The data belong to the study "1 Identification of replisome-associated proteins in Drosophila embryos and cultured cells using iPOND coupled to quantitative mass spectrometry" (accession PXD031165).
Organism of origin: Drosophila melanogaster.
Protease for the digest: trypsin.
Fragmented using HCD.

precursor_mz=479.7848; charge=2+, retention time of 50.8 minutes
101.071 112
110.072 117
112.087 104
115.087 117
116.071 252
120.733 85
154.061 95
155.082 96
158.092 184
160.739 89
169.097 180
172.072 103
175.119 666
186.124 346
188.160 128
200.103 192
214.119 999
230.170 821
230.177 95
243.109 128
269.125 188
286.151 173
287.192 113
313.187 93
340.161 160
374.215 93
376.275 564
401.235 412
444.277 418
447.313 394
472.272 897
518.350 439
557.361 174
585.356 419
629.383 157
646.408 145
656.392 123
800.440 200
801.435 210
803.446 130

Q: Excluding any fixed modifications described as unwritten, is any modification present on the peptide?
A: Yes. Reportable: a TMT 6/10/11-plex tag on the N-terminus.

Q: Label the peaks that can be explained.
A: 175.119 y1 +R, 374.215 y3 +AQ, 287.192 b1 +[+229.1629]-G, 401.235 b2 +N, 472.272 b3 +A, 585.356 b4 +L, 656.392 b5 +A, 158.092 y1-NH3, 286.151 y2-NH3, 444.277 a3, 557.361 a4, 313.187 internal-LAQ, 101.071 Q immonium, 112.087 R-NH3 immonium, 230.170 whole tag

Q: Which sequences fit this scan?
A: [+229.1629]-GNALAQR
Chance of being right: 0.99
Other contenders: n/a

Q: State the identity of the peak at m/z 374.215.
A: The annotation at m/z 374.215 is y3, which stands for the last 3 residues (AQR), charge 1+.

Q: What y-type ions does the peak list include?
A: y1 and y3.

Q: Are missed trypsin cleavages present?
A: There are none.

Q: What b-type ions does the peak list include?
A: b1, b2, b3, b4 and b5.